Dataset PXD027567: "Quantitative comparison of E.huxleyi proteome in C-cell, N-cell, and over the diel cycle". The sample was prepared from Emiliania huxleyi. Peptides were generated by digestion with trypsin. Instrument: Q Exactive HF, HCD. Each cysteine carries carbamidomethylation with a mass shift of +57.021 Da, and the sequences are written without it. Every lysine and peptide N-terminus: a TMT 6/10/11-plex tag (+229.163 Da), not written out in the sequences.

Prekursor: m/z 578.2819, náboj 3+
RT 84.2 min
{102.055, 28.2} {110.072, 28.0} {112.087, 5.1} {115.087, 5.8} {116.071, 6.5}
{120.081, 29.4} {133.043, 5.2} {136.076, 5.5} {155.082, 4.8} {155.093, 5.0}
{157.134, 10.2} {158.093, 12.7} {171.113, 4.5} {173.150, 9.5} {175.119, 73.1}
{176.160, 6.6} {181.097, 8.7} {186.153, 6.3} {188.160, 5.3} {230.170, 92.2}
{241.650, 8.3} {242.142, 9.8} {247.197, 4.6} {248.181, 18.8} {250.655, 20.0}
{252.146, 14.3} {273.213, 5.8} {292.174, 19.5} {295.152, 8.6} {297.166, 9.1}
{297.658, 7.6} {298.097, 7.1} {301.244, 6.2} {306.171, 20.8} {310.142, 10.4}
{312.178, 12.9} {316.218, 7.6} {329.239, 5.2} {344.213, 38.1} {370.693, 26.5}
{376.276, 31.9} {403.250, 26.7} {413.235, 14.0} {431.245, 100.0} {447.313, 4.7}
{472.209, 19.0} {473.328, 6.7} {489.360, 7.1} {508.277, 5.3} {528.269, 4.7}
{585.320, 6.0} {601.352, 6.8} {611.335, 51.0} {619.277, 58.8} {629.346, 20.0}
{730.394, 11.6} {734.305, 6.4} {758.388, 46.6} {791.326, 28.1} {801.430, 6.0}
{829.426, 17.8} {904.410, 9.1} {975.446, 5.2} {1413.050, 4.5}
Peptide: NSPTEALGDFCHR
Probability: 0.99
Calculated mass: 1731.8202 Da | Intensity explained: 71% | Cleavages seen: 11 of 12 | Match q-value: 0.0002 | Neutral mass: 1731.824 Da | Order taken from the database: P3-T4
Peaks accounted for: 102.055 [imm. E]; 110.072 [imm. H]; 112.087 [imm. R-NH3]; 120.081 [imm. F]; 133.043 [imm. C(cam)]; 158.093 [y1-NH3]; 171.113 [LG internal]; 175.119 [y1]; 230.170 [cleaved tag]; 295.152 [y2-NH3]; 298.097 [CH internal]; 310.142 [y4²⁺]; 312.178 [y2]; 316.218 [a1]; 344.213 [b1]; 403.250 [a2]; 413.235 [b2-H2O]; 431.245 [b2]; 472.209 [y3]; 601.352 [a4]; 611.335 [b4-H2O]; 619.277 [y4]; 629.346 [b4]; 730.394 [a5]; 734.305 [y5]; 758.388 [b5]; 791.326 [y6]; 801.430 [a6]; 829.426 [b6]; 904.410 [y7]; 975.446 [y8]